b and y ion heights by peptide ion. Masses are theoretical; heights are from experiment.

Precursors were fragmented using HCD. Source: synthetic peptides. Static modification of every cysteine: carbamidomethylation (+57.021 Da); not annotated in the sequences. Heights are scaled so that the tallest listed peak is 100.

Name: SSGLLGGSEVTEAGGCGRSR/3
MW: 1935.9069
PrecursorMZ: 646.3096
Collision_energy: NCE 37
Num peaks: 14
175.071 5 b2
175.119 8 y1
232.093 14 b3
345.177 9 b4
410.696 11 y8(2+)
525.741 9 y10(2+)
572.304 8 b7
575.275 9 y11(2+)
683.312 8 y13(2+)
711.823 17 y14(2+)
740.334 100 y15(2+)
796.876 78 y16(2+)
853.418 8 y17(2+)
881.929 16 y18(2+)

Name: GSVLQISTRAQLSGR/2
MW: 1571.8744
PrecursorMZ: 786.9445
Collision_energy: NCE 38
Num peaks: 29
145.061 1 b2
175.119 13 y1
232.140 2 y2
244.129 15 b3
319.172 3 y3
357.213 8 b4
394.230 1 y7(2+)
432.257 3 y4
444.754 1 y8(2+)
485.272 2 b5
488.270 1 y9(2+)
544.812 2 y10(2+)
560.315 2 y5
598.356 1 b6
608.841 1 y11(2+)
631.352 6 y6
665.383 2 y12(2+)
714.918 1 y13(2+)
758.434 1 y14(2+)
787.453 100 y7
942.537 2 b9
975.533 1 y9
1013.574 1 b10
1088.617 1 y10
1141.632 1 b11
1216.676 1 y11
1254.716 1 b12
1341.749 1 b13
1398.770 2 b14

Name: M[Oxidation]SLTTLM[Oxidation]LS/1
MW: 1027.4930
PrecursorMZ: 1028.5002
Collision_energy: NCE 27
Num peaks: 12
235.075 48 b2
348.159 95 b3
366.169 93 y3
449.206 51 b4
479.253 48 y4
550.254 52 b5
580.301 48 y5
663.338 100 b6
681.349 50 y6
794.433 24 y7
810.374 96 b7
923.458 77 b8

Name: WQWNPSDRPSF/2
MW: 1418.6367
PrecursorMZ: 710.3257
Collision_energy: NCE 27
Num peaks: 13
166.086 7 y1
315.145 42 b2
350.171 4 y3
403.196 5 y7(2+)
501.224 10 b3
506.272 6 y4
615.267 5 b4
621.299 3 y5
708.331 5 y6
805.384 84 y7
919.427 40 y8
1105.506 100 y9
1233.565 5 y10

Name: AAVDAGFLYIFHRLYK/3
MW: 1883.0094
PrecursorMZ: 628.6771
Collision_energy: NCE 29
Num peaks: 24
143.081 24 b2
147.113 2 y1
242.150 6 b3
310.176 4 y2
357.177 4 b4
423.260 2 y3
428.214 1 b5
432.248 1 y6(2+)
485.235 1 b6
488.790 1 y7(2+)
570.322 5 y8(2+)
579.361 4 y4
626.864 7 y9(2+)
700.398 9 y10(2+)
716.420 6 y5
728.909 29 y11(2+)
764.427 48 y12(2+)
821.941 100 y13(2+)
863.489 14 y6
871.475 61 y14(2+)
906.993 8 y15(2+)
976.573 6 y7
1139.636 9 y8
1252.720 3 y9

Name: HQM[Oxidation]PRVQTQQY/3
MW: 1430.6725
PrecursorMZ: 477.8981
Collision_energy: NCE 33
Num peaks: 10
182.081 100 y1
266.125 59 b2
333.661 14 b5(2+)
383.195 17 b6(2+)
413.160 7 b3
447.224 77 b7(2+)
497.748 65 b8(2+)
561.777 84 b9(2+)
625.807 15 b10(2+)
922.474 6 y7

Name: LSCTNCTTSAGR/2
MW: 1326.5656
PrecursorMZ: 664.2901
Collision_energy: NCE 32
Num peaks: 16
175.119 6 y1
201.123 24 b2
232.140 19 y2
303.178 21 y3
361.154 4 b3
390.210 35 y4
433.693 4 y8(2+)
491.257 45 y5
564.232 20 y10(2+)
576.245 7 b5
592.305 63 y6
752.336 74 y7
866.378 94 y8
967.426 100 y9
1127.457 43 y10
1214.489 24 y11

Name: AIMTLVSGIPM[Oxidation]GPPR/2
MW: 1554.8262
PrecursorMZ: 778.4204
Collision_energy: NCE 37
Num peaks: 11
185.128 94 b2
316.169 28 b3
369.224 17 y3
417.217 63 b4
426.246 41 y4
670.334 100 y6
783.418 16 y7
840.440 48 y8
927.472 96 y9
1026.540 87 y10
1139.624 19 y11